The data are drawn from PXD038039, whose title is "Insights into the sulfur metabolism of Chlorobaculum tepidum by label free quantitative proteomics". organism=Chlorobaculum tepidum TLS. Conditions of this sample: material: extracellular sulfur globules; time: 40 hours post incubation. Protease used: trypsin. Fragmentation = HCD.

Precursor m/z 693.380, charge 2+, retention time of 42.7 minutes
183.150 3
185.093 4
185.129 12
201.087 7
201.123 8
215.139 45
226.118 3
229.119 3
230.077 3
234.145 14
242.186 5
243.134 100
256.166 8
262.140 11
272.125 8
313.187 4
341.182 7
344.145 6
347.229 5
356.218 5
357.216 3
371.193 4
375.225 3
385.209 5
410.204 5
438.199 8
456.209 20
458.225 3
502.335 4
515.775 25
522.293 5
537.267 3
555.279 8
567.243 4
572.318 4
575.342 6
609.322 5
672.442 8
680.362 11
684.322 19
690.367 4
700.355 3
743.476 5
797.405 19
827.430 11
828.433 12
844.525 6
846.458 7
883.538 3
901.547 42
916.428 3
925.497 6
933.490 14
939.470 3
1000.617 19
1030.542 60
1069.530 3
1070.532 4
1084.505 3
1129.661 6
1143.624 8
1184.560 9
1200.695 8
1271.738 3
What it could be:
- LELPSGVDVEIKS - 0.99
Chemical formula: C61H104N14O22
Backbone bonds with an ion: 8 of 12
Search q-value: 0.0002
Protein: Small ribosomal subunit protein uS10 (rpsJ, Q8KAH1)
Neutral mass: 1384.745 Da
Residues whose order the peaks leave open: L1-E2, G6-V7, V9-E10, K12-S13
Marked peaks:
183.150 3 unassigned
185.093 4 internal-PS
185.129 12 unassigned
201.087 7 unassigned
201.123 8 unassigned
215.139 45 a(2)
226.118 3 unassigned
229.119 3 internal-VE
230.077 3 unassigned
234.145 14 y(2)
242.186 5 internal-IK
243.134 100 b(2)
256.166 8 unassigned
262.140 11 unassigned
272.125 8 internal-GVD
313.187 4 unassigned
341.182 7 internal-PSGV
344.145 6 internal-DVE
347.229 5 y(3)
356.218 5 b(3)
357.216 3 unassigned
371.193 4 internal-GVDV
375.225 3 unassigned
385.209 5 unassigned
410.204 5 unassigned
438.199 8 unassigned
456.209 20 internal-PSGVD
458.225 3 unassigned
502.335 4 unassigned
515.775 25 y(10) 2+
522.293 5 b(5)-H2O
537.267 3 unassigned
555.279 8 internal-PSGVDV
567.243 4 unassigned
572.318 4 y(11) 2+
575.342 6 y(5)
609.322 5 unassigned
672.442 8 unassigned
680.362 11 unassigned
684.322 19 unassigned
690.367 4 y(6)
700.355 3 unassigned
743.476 5 unassigned
797.405 19 unassigned
827.430 11 unassigned
828.433 12 unassigned
844.525 6 unassigned
846.458 7 y(8)
883.538 3 unassigned
901.547 42 unassigned
916.428 3 unassigned
925.497 6 unassigned
933.490 14 y(9)
939.470 3 unassigned
1000.617 19 unassigned
1030.542 60 y(10)
1069.530 3 unassigned
1070.532 4 unassigned
1084.505 3 unassigned
1129.661 6 unassigned
1143.624 8 y(11)
1184.560 9 unassigned
1200.695 8 unassigned
1271.738 3 unassigned
Looks chimeric with: SLNNQFASFIDK [z=2] - 201.123 (b(2)), 262.140 (y(2)), 375.225 (y(3)), 609.322 (y(5)), 680.362 (y(6)), 827.430 (y(7)), 1069.530 (y(9))